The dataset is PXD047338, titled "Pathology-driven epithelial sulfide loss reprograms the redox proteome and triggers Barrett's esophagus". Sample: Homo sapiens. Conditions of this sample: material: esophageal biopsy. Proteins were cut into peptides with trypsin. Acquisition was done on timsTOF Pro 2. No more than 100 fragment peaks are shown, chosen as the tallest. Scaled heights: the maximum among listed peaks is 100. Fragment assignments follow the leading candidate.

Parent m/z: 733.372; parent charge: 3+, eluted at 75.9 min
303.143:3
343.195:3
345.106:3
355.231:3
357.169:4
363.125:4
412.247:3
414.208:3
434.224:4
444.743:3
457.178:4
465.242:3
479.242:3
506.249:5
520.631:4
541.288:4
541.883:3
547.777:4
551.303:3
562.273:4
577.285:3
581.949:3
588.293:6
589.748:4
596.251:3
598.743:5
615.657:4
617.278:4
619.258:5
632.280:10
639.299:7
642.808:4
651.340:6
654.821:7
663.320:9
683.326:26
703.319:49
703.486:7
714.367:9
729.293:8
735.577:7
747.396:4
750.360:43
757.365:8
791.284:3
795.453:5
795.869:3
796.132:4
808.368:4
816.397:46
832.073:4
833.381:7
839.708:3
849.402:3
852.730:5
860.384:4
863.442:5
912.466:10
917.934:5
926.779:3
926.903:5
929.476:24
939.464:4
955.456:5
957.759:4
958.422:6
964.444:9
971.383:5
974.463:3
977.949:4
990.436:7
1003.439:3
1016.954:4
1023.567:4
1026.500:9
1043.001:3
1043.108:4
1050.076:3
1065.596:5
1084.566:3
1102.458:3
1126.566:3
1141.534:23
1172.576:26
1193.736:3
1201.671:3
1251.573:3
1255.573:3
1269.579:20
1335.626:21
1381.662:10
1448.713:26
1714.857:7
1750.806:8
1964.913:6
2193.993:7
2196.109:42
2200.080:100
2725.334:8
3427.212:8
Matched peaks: 434.224 [y(4)] | 562.273 [y(5)] | 663.320 [y(6)] | 750.360 [y(7)] | 863.442 [y(8)] | 1026.500 [y(9)] | 1141.534 [y(10)] | 1269.579 [y(11)] | 632.280 [b(5)] | 703.319 [b(6)] | 816.397 [b(7)] | 929.476 [b(8)] | 465.242 [b(8)^2] | 1172.576 [b(10)] | 1335.626 [b(11)] | 1448.713 [b(12)] | 1251.573 [y(11)-H2O] | 683.326 [y(12)-NH3^2] | 939.464 [y(17)-NH3^2] | 912.466 [b(8)-NH3] | 917.934 [b(16)-NH3^2] | 355.231 [int. LLQ]
Proposed sequence: RM[+15.9949]EAQALLQDYISTQSAKE, 0.90
Mods: oxidation on M2; Chemical formula: C92H152N26O34S; Theoretical neutral mass: 2197.0685 Da; Bonds covered: 11 of 18; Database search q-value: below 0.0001